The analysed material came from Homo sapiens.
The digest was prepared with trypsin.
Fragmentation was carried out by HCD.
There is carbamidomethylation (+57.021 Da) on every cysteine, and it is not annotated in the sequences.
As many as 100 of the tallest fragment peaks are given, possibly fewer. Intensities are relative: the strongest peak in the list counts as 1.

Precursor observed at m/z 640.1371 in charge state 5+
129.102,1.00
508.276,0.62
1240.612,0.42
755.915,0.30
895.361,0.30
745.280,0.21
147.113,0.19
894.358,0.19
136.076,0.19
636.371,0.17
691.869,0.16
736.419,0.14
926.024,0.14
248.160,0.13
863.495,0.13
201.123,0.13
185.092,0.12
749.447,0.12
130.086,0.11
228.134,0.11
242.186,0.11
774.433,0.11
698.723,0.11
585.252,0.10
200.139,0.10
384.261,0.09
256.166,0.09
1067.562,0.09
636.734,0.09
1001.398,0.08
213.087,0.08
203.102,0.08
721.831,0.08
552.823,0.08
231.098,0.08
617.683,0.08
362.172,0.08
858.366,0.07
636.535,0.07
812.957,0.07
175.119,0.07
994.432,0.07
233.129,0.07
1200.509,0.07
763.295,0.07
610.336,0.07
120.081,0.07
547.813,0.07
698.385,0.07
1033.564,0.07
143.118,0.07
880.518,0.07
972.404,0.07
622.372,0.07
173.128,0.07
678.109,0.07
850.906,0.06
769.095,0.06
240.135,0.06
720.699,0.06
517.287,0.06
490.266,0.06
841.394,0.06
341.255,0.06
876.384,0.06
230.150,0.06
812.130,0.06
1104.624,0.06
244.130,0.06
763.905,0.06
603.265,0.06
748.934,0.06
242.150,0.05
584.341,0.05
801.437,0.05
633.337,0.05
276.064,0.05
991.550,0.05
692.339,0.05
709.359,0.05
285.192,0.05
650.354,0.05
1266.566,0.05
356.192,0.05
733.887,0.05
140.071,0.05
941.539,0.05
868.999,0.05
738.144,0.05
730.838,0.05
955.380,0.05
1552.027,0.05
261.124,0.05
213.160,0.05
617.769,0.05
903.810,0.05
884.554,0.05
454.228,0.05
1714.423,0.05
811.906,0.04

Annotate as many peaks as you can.
147.113 → y1 +K
248.160 → y2 +T
508.276 → y4 +PY
636.371 → y5 +K
749.447 → y6 +L
863.495 → y7 +N
991.550 → y8 +Q
552.823 → y9 2+ +L
610.336 → y10 2+ +D
691.869 → y11 2+ +Y
755.915 → y12 2+ +K
868.999 → y14 2+ +LI
926.024 → y15 2+ +N
617.683 → y15 3+
698.723 → y17 3+ +DK
736.419 → y18 3+ +L
774.433 → y19 3+ +N
812.130 → y20 3+ +L
903.810 → y22 3+ +DC
231.098 → b2 +ET
603.265 → b5 +EKD
763.295 → b6 +C
876.384 → b7 +L
730.838 → b12 2+
129.102 → y1-H2O
130.086 → y1-NH3
230.150 → y2-H2O
490.266 → y4-H2O
213.087 → b2-H2O
585.252 → b5-H2O
745.280 → b6-H2O
858.366 → b7-H2O
972.404 → b8-H2O
1200.509 → b10-H2O
721.831 → b12-H2O 2+
203.102 → a2
636.535 → p-H2O 5+
636.734 → p-NH3 5+
200.139 → LN-CO internal
228.134 → LN internal
233.129 → PY-CO internal
242.150 → LQ internal
242.186 → IK internal
244.130 → KD internal
261.124 → PY internal
276.064 → DC internal
356.192 → LQN internal
362.172 → PYT internal
136.076 → imm. Y

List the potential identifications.
ETEKDCLNLDKNLIKYDLQNLKPYTK
Certainty: 0.99

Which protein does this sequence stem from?
Receptor-type tyrosine-protein phosphatase C (PTPRC, P08575), residues 429 to 454.